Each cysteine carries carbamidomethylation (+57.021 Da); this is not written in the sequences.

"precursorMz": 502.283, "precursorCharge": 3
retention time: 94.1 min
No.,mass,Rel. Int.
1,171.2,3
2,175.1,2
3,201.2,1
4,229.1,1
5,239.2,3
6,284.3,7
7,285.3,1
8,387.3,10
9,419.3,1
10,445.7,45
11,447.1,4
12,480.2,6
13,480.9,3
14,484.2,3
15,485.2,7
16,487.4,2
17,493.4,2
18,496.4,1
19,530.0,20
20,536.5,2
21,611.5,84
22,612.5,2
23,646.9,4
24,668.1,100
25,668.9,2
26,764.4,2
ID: GIIYVDEIDKIAR (very strong, 99%)
Mods: none | Theoretical neutral mass: 1503.8297 Da | Bonds covered: 7 of 12 | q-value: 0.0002 | Species: Staphylococcus aureus | Order not fixed by the main ion series: G1-I2, D6-E7, I8-D9, K10-A12
Ion assignments: y11++ at 668.1; y10++ at 611.5; y11+++ at 445.7; y9++ at 530.0; b3 at 284.3; y8++ at 480.2; b2 at 171.2; y6+++ at 239.2; y1 at 175.1; y4 at 487.4

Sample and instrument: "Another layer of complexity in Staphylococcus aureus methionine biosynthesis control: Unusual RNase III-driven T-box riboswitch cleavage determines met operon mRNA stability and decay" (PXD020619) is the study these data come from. The sample was prepared from Staphylococcus aureus subsp. aureus str. Newman. enzyme=trypsin. Fragmentation = CID. The fragment scans are low resolution (about ±0.5 m/z).